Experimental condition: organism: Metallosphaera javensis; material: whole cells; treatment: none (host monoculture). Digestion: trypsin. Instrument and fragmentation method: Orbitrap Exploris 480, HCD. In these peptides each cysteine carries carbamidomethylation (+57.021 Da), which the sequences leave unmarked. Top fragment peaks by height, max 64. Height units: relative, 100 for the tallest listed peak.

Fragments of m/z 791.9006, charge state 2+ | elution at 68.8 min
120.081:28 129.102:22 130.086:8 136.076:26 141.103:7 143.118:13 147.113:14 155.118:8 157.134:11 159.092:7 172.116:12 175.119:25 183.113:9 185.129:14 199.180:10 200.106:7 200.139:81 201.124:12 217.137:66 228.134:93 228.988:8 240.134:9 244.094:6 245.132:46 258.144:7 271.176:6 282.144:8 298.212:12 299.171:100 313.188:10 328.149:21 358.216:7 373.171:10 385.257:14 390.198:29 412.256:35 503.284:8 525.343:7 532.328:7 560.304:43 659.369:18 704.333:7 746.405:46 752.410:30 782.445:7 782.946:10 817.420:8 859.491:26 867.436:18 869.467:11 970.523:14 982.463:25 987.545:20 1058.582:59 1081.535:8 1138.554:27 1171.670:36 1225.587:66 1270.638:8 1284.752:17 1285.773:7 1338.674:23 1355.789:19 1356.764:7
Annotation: 175.119 y1 +R, 385.257 y3 +PL, 532.328 y4 +F, 752.410 y6 +GY, 867.436 y7 +D, 982.463 y8 +D, 1081.535 y9 +V, 1138.554 y10 +G, 1225.587 y11 +S, 1338.674 y12 +I, 245.132 b2 +ML, 358.216 b3 +I, 271.176 y2-NH3, 217.137 a2, 240.134 internal ISG-H2O, 258.144 internal ISG, 120.081 imm. F, 136.076 imm. Y
Likeliest peptide: MLISGVDDGYFPLR
Estimated probability: 0.99
Mods: none
Precursor mass error: +0.3 ppm
Matched intensity: 32%
Neutral mass: 1581.787 Da
Apparently also in the isolation window: NIALLAQISVGINEK/2 at m/z 791.96, with 147.113 y1, 228.134 b2, 299.171 b3, 390.198 y3, 412.256 b4, 503.284 y4, 525.343 b5, 560.304 y5, 659.369 y6, 746.405 y7, 859.491 y8, 987.545 y9, 1058.582 y10, 1171.670 y11, 1284.752 y12, 1355.789 y13